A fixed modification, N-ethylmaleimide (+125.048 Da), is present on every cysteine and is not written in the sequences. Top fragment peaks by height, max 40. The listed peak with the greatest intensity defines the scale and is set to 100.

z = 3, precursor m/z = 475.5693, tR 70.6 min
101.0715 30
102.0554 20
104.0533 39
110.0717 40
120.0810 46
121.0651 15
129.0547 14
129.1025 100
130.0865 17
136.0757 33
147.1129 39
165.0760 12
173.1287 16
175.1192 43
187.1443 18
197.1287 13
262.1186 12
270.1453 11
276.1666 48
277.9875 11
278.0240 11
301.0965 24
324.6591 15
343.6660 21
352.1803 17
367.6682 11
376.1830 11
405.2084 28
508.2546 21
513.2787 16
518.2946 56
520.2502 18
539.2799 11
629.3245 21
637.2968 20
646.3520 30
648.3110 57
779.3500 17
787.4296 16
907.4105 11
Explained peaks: 175.1192 y1 +R; 276.1666 y2 +T; 405.2084 y3 +E; 518.2946 y4 +L; 646.3520 y5 +Q; 520.2502 b4; 648.3110 b5 +Q; 324.6591 b5++; 779.3500 b6 +M; 907.4105 b7 +Q; 629.3245 y5-NH3; 101.0715 Imm-Q; 102.0554 Imm-E; 104.0533 Imm-M; 120.0810 Imm-F
Sequences that fit: {"FRSEQMQLETR": "very strong"}
Modified residues: none
Calculated mass: 1423.6878 Da
Observed mass: 1423.686 Da

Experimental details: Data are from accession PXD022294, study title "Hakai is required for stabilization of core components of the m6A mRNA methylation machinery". Origin (species): Drosophila melanogaster. Protease: trypsin. Which instrument and fragmentation? Q Exactive Plus and HCD.